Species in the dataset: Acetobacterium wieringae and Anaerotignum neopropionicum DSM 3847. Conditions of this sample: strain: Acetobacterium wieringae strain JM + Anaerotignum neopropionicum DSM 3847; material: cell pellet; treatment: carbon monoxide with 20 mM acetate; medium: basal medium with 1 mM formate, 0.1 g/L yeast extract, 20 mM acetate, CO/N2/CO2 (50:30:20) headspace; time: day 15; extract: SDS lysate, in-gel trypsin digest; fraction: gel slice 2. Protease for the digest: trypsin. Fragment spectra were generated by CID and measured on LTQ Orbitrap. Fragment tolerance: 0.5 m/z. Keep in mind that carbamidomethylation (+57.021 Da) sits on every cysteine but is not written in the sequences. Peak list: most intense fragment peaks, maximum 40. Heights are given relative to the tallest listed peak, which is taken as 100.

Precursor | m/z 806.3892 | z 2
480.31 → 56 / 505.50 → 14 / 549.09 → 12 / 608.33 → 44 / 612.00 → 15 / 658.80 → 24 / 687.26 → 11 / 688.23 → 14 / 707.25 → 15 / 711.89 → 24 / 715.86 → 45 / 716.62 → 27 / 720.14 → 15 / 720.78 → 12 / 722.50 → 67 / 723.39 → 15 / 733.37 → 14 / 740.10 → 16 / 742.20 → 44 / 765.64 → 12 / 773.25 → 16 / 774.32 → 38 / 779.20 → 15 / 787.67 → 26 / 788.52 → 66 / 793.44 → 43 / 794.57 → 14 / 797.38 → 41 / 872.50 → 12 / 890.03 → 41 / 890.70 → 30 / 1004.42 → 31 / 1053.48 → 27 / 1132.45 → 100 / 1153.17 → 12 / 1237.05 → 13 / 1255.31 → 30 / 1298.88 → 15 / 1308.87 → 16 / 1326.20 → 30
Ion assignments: 480.31 is y5, 608.33 is y6, 722.50 is y7, 793.44 is y8, 1053.48 is y10, 1255.31 is y12, 1004.42 is b10, 1132.45 is b11, 658.80 is b13++, 715.86 is b15++, 688.23 is b7-H2O, 872.50 is b9-H2O, 797.38 is p-H2O++, 723.39 is y7 iso1, 794.57 is y8 iso1
Leading candidate: TALASDM[+15.9949]LANKPSGGY, confident, 99%
Modifications: oxidation on M7
Formula: C68H110N18O25S
Calculated mass: 1610.7610 Da
Precursor error: +1.8 ppm
Explained intensity: 51%
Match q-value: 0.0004
Precursor neutral mass: 1610.764 Da
Cleavage: one end was not made by the enzyme
Residues whose order the peaks leave open: T1-A4, S5-D6, M7-L8, P12-S13